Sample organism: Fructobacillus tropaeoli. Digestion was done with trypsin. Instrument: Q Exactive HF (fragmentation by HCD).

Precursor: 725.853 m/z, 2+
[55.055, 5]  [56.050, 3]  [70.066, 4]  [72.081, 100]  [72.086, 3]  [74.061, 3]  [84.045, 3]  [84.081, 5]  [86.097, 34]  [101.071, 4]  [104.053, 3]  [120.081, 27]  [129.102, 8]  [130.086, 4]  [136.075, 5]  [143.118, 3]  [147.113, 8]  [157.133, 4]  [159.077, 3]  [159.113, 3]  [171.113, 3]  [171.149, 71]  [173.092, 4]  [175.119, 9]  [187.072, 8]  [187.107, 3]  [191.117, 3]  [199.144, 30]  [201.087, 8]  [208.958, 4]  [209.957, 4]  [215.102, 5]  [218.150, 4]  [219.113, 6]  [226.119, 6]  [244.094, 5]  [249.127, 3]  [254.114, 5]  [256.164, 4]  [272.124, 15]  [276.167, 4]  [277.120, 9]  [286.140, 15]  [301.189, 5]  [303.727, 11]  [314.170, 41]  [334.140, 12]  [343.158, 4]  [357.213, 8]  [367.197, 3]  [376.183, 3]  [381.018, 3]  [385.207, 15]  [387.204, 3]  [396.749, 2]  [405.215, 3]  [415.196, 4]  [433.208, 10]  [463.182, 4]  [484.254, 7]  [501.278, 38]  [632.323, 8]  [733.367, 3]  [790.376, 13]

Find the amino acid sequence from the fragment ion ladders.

A neutral mass of 1449.691 Da follows from the precursor at m/z 725.853 with charge 2+.

y series read C-terminus first; origin at water plus a proton (19.018):
y1 175.119: +156.101 = R
y2 276.167: +101.048 = T
y4 501.278: +225.111 = a mass that would fit P + Q
y5 632.323: +131.045 = M
y6 733.367: +101.044 = T
y7 790.376: +57.009 = G
Gap from the last y ion to MH+: 660.32 = a gap, not read here

b fragments, read from the N-terminus, starting with one proton (1.007):
b2 199.144: +198.137 = possibly V + V
b3 314.170: +115.026 = D
b4 385.207: +71.037 = A

b 385.207 plus y 790.376 differs from the neutral mass plus two protons by 276.12 = a mass that would fit E + F

Putting the steps together: (198.137 Da)DA(276.12 Da)GTM(225.111 Da)TR. This is not a full sequence.

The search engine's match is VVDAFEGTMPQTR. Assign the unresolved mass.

- VV: calculated 198.137, observed 198.137
- FE: calculated 276.111, observed 276.12
- PQ: calculated 225.111, observed 225.111
Peptide mass: 1449.692 Da (calculated).

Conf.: 0.99
Peak assignments: 175.119 y1; 276.167 y2; 501.278 y4; 632.323 y5; 733.367 y6; 790.376 y7; 199.144 b2; 314.170 b3; 385.207 b4; 387.204 y3-NH3; 484.254 y4-NH3; 367.197 b4-H2O; 171.149 a2; 357.213 a4; 159.077 GT internal; 187.072 DA internal; 187.107 VD-CO internal; 191.117 AF-CO internal; 215.102 VD internal; 219.113 AF internal; 226.119 PQ internal; 277.120 FE internal; 286.140 VDA internal; 334.140 DAF internal; 433.208 VDAF internal; 463.182 DAFE internal; 70.066 P immonium; 72.081 V immonium; 74.061 T immonium; 84.045 E-H2O immonium; 101.071 Q immonium; 104.053 M immonium; 120.081 F immonium